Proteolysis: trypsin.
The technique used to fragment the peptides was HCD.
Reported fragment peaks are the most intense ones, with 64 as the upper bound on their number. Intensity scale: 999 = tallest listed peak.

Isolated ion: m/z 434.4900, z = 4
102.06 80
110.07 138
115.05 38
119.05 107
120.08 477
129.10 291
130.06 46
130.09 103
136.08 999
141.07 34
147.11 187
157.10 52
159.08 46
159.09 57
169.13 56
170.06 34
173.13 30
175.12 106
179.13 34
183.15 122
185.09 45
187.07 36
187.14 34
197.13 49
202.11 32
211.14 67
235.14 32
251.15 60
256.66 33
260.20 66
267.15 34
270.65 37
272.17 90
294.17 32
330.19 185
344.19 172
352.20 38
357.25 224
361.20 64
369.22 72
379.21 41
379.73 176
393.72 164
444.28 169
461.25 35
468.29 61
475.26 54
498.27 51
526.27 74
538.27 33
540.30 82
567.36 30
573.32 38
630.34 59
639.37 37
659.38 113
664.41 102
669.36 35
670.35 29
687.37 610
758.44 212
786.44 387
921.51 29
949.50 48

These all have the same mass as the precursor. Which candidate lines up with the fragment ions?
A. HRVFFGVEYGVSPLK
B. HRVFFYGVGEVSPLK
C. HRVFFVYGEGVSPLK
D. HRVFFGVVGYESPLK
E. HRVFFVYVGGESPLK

(E)
For the b and y ions, the match counts are 10 for A, 10 for B, 14 for C, 11 for D and 16 for E.

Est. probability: 99%
Assigned peaks: Imm-Y at 136.08, b5+ at 687.37, Imm-F at 120.08, b6+ at 786.44, y1-H2O+ at 129.10, y3+ at 357.25, a6+ at 758.44, y1+ at 147.11, b5++ at 344.19, y4+ at 444.28, b6++ at 393.72, Imm-H at 110.07, PL-CO internal at 183.15, a5+ at 659.38, y1-NH3+ at 130.09, b4+ at 540.30, Imm-E at 102.06, PL internal at 211.14, y2+ at 260.20, y13++++ at 361.20, y6+ at 630.34, b7++ at 475.26, VG internal at 157.10, b7+ at 949.50, GE-CO internal at 159.08, SP internal at 185.09, GG internal at 115.05, y5+ at 573.32, b4++ at 270.65, GE internal at 187.07, b5-H2O+ at 669.36, y3++ at 179.13, b2+ at 294.17, b5-NH3+ at 670.35, a7+ at 921.51